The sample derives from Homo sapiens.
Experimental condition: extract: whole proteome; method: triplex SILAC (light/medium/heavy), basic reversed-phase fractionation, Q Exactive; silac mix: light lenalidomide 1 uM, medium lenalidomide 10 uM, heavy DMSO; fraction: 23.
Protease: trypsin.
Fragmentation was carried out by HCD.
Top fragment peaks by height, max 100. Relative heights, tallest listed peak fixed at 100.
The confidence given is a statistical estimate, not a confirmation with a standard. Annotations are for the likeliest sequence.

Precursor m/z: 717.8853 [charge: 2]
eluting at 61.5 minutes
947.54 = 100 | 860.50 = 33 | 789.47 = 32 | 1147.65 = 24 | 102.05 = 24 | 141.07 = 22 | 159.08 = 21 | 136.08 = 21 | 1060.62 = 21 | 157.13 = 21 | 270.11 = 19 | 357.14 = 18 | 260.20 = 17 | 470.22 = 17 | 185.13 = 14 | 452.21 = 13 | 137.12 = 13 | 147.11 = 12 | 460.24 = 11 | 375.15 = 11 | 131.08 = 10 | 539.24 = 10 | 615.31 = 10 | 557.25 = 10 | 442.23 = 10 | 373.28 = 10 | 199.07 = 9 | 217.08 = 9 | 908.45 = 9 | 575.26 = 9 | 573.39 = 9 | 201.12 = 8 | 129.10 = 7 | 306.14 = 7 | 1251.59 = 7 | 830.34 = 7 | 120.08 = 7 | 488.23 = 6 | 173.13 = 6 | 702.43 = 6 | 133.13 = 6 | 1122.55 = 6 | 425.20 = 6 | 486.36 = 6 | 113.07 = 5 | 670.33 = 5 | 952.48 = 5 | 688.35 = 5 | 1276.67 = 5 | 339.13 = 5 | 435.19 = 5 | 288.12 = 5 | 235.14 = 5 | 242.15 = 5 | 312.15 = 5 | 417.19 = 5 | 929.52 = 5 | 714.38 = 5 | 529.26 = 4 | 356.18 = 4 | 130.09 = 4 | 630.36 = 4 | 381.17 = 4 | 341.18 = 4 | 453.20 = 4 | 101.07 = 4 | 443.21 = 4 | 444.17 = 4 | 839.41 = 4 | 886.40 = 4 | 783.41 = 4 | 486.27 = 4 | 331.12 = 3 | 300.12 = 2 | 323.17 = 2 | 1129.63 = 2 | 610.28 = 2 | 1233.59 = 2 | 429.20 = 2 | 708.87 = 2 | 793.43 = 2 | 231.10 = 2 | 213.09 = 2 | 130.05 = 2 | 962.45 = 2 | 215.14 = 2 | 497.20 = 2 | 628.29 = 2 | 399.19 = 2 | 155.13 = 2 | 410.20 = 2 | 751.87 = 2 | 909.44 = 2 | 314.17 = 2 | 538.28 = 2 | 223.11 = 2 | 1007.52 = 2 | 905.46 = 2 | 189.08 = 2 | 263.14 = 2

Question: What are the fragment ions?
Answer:
| m/z | ion |
|---|---|
| 147.11 | y1 |
| 260.20 | y2 |
| 373.28 | y3 |
| 486.36 | y4 |
| 573.39 | y5 |
| 702.43 | y6 |
| 789.47 | y7 |
| 860.50 | y8 |
| 947.54 | y9 |
| 1060.62 | y10 |
| 1147.65 | y11 |
| 159.08 | b2 |
| 288.12 | b3 |
| 375.15 | b4 |
| 488.23 | b5 |
| 575.26 | b6 |
| 129.10 | y1-H2O |
| 130.09 | y1-NH3 |
| 929.52 | y9-H2O |
| 1129.63 | y11-H2O |
| 141.07 | b2-H2O |
| 270.11 | b3-H2O |
| 357.14 | b4-H2O |
| 470.22 | b5-H2O |
| 557.25 | b6-H2O |
| 628.29 | b7-H2O |
| 131.08 | a2 |
| 460.24 | a5 |
| 708.87 | precursor-H2O++ |
| 173.13 | int. SL-CO |
| 189.08 | int. ES-CO |
| 199.07 | int. ES-H2O |
| 201.12 | int. SL |
| 213.09 | int. TE-H2O |
| 217.08 | int. ES |
| 231.10 | int. TE |
| 417.19 | int. ESLS |
| 102.05 | immonium E |

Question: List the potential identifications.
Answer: GTESLSASESLILK 0.99